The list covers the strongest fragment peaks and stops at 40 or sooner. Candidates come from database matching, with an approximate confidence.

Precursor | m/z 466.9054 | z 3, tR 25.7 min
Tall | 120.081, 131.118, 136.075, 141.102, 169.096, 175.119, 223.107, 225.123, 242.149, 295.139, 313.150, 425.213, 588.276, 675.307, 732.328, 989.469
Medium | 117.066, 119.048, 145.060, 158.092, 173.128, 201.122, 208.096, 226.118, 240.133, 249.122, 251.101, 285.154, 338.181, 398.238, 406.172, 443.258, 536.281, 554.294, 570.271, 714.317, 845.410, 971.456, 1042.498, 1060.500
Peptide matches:
  LQPAGSLGSYSYR - 99%
Neutral mass: 1397.694 Da
Peak annotations:
internal GS-CO: 117.066
imm. Y: 136.075
internal PA-CO: 141.102
internal GS: 145.060
y1-NH3+: 158.092
internal PA: 169.096
internal SL-CO: 173.128
y1+: 175.119
internal SL: 201.122
internal SY-CO: 223.107
b2-NH3+: 225.123
internal QP: 226.118
b2+: 242.149
internal SY: 251.101
internal PAGS: 313.150
y2+: 338.181
y3+: 425.213
b6-H2O+: 536.281
b6+: 554.294
y4+: 588.276
y5+: 675.307
y6-H2O+: 714.317
y6+: 732.328
y7+: 845.410
y9-H2O+: 971.456
y9+: 989.469
y10-H2O+: 1042.498
y10+: 1060.500

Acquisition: The biological material was derived from Homo sapiens. Which fragmentation method? HCD.